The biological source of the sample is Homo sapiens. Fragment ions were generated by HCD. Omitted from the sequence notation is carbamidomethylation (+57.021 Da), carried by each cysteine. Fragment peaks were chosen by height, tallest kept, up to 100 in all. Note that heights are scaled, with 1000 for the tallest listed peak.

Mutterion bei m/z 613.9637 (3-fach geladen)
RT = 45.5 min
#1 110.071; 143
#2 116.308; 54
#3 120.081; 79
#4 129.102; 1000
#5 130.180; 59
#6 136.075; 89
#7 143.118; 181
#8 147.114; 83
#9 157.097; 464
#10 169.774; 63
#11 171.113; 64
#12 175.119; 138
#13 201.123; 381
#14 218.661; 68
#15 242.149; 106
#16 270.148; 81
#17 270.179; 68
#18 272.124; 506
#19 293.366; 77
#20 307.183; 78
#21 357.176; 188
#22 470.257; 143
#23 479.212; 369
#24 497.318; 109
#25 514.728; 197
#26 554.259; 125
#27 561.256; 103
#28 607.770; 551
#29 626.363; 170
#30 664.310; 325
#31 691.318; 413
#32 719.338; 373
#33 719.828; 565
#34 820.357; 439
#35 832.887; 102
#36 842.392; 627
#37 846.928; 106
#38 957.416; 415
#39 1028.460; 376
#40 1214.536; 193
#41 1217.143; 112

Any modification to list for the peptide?
Negative.

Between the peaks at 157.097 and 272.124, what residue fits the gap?
gap=115.027; residue=aspartate (D); residue mass=115.027

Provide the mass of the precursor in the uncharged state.
First m/z − 1.00728, then × 3: 1838.869 Da.

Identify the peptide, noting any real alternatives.
* GVDLQLWAHEHSYER (0.99)

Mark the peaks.
129.10	a2
842.39	y13²⁺
719.83	y11-NH3²⁺
607.77	y9²⁺
272.12	b3
157.10	b2
820.36	y6
957.42	y7
691.32	y5
1028.46	y8
719.34	y11-H2O²⁺
479.21	y7²⁺
664.31	y10²⁺
514.73	y8²⁺
1214.54	y9
357.18	internal DLQ
470.26	internal DLQL
110.07	imm(H)
175.12	y1
554.26	y4
242.15	internal LQ
136.08	imm(Y)

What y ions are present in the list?
y1, y4, y5, y6, y7, y8, y9, y10 and y13.

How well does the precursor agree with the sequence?
Error in ppm: -0.4 (calculated m/z 613.9639).